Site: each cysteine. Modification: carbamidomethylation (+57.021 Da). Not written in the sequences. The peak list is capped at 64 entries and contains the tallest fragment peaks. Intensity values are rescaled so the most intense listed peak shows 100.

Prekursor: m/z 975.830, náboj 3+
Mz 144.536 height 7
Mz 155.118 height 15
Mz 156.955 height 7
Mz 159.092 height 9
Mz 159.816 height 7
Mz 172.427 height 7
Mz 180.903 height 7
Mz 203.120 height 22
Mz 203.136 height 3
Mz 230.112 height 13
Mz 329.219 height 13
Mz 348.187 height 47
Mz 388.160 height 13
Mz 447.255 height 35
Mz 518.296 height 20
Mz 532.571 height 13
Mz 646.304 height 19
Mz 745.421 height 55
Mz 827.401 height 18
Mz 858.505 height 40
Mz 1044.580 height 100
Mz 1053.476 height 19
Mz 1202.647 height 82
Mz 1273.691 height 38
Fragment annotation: 348.187 is y4, 447.255 is y5 +V, 518.296 is y6 +A, 745.421 is y8 +NL, 858.505 is y9 +L, 1044.580 is y10 +W, 1202.647 is y12 +SA, 1273.691 is y13 +A, 203.120 is a2, 230.112 is int. TQ, 159.092 is immonium W
Top candidate: VMQQIDEDHTLTQLASAWLNLAVGGSK
Certainty: probable
Modifications: none | Calculated mass: 2924.4702 Da | Intensity explained: 76% | Backbone bonds with an ion: 8 of 26 | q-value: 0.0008 | Measured neutral mass: 2924.468 Da | Residues the ladder does not order: V1-L14, S16-A17, N20-L21, G24-K27

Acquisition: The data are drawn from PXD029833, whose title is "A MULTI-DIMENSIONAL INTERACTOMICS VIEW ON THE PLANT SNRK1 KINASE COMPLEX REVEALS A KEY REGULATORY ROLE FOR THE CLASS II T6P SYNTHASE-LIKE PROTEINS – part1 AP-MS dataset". The biological source of the sample is Arabidopsis thaliana. Protease: trypsin.